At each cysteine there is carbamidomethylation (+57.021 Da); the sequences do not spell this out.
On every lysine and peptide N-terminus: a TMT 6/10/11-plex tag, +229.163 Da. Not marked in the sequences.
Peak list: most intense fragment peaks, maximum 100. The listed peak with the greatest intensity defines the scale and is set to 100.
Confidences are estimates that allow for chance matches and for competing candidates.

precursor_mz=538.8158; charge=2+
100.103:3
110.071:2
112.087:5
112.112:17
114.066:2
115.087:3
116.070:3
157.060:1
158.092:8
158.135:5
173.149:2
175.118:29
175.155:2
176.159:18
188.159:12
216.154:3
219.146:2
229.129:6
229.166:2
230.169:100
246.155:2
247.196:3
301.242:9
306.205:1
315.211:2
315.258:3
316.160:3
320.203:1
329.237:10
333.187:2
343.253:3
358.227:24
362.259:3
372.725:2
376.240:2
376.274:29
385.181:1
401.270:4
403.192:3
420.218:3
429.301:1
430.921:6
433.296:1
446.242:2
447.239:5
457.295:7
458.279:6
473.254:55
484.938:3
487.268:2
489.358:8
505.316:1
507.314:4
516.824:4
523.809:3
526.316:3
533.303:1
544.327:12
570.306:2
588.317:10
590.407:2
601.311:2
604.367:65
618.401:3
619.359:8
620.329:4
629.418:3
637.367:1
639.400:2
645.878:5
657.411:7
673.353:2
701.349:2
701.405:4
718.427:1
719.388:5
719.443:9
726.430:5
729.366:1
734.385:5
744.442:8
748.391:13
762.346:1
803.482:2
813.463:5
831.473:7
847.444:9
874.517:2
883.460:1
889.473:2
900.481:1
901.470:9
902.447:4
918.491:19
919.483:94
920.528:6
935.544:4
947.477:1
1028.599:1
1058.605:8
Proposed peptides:
  VQSISSAR [high]
Mods: only the fixed ones; Calculated mass: 1075.6189 Da; Precursor mass error: -1.7 ppm; Matched intensity: 32%; Measured neutral mass: 1075.617 Da
Interpreted peaks:
230.169  tag ion
175.118  y1
748.391  y7
544.327  b3
329.237  b1
301.242  a1
158.092  y1-17
744.442  b5
457.295  b2
657.411  b4
831.473  b6
229.129  y2-17
112.087  immonium R-17
813.463  b6-18
726.430  b5-18
620.329  y6
629.418  a4
526.316  b3-18
420.218  y4
316.160  y3-17
403.192  y4-17
246.155  y2
803.482  a6
639.400  b4-18
333.187  y3
429.301  a2
533.303  y5

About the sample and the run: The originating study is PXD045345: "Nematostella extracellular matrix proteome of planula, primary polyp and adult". Material from Nematostella vectensis was analysed. The sample: material: decellularized mesoglea (extracellular matrix). The protein sample was treated with trypsin for digestion. The instrument used was Q Exactive.